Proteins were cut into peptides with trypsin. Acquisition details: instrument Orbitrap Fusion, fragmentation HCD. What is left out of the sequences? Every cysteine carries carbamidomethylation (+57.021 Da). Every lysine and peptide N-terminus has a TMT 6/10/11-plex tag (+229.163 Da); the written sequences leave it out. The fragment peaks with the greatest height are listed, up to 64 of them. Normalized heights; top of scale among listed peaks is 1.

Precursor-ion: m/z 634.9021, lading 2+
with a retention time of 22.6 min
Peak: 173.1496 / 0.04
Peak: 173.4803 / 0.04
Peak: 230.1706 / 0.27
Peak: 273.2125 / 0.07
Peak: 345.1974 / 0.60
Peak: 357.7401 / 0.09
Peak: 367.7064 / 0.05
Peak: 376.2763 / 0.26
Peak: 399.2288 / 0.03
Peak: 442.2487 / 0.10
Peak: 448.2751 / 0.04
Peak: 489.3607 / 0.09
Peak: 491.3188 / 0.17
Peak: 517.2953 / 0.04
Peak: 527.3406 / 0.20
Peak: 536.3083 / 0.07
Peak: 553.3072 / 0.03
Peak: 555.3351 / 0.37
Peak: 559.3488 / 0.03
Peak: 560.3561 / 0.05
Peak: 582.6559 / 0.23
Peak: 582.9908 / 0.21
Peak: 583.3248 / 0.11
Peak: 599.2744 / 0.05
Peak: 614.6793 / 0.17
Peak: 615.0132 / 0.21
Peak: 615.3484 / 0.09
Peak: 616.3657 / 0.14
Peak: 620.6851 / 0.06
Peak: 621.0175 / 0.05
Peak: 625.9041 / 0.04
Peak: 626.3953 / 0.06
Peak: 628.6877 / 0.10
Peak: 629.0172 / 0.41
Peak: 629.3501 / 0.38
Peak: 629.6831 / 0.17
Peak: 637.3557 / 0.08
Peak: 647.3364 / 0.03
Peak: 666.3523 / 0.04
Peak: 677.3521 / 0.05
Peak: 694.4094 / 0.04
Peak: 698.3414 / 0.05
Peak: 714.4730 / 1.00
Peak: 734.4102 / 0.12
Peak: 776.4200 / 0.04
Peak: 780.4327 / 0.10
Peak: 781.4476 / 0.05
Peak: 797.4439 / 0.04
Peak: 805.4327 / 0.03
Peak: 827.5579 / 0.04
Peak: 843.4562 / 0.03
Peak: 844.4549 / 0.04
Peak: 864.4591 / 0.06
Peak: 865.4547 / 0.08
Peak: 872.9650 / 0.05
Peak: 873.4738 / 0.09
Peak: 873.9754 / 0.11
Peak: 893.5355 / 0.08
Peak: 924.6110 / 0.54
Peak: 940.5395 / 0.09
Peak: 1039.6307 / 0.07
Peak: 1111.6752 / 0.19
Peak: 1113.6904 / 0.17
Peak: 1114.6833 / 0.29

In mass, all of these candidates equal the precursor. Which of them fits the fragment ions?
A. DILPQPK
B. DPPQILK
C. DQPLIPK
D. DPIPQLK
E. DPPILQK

D = DPIPQLK.

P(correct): 95%
Identified fragments: {"714.4730": "y4", "345.1974": "b1", "924.6110": "y6", "555.3351": "b3", "230.1706": "tag ion", "376.2763": "y1", "527.3406": "a3", "442.2487": "b2", "489.3607": "y2", "357.7401": "y4++", "893.5355": "b6", "626.3953": "parent-NH3++", "625.9041": "parent-H2O++", "827.5579": "y5"}